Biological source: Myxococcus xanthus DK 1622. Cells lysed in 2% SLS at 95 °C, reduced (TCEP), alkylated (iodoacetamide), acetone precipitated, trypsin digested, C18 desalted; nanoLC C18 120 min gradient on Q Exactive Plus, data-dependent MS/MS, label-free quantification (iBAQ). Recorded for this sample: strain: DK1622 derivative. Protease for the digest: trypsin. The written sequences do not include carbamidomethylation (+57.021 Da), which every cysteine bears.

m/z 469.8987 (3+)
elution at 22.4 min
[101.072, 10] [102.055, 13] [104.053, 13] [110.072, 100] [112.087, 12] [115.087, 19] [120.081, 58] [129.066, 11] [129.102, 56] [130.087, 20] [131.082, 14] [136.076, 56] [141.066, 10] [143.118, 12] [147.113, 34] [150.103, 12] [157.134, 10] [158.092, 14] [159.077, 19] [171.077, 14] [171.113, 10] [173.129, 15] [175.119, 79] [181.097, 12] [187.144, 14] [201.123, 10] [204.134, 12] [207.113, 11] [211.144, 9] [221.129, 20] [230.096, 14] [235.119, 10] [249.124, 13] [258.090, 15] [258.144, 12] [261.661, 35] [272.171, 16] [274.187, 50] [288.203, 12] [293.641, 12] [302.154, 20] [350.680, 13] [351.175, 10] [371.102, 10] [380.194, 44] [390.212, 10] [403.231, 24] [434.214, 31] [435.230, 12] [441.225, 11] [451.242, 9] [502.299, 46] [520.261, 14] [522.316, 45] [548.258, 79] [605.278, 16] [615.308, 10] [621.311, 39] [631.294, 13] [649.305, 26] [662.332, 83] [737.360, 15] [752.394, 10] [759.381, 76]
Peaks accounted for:
ion	m/z
y1 +R	175.119
y2 +V	274.187
y3 +E	403.231
y4 +V	502.299
y5 +C	662.332
y6 +P	759.381
y6^2	380.194
b4	434.214
b5 +N	548.258
b6 +T	649.305
y1-17	158.092
b6-18	631.294
a5	520.261
a6	621.311
E immonium	102.055
R-17 immonium	112.087
Y immonium	136.076
Putative peptide: RYGGNTPCVEVR
Certainty: very strong
Mods: only the fixed ones | Calculated mass: 1406.6725 Da | Precursor mass error: +1.3 ppm | Share of listed intensity explained: 45% | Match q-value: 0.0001 | Taxon: Myxococcus xanthus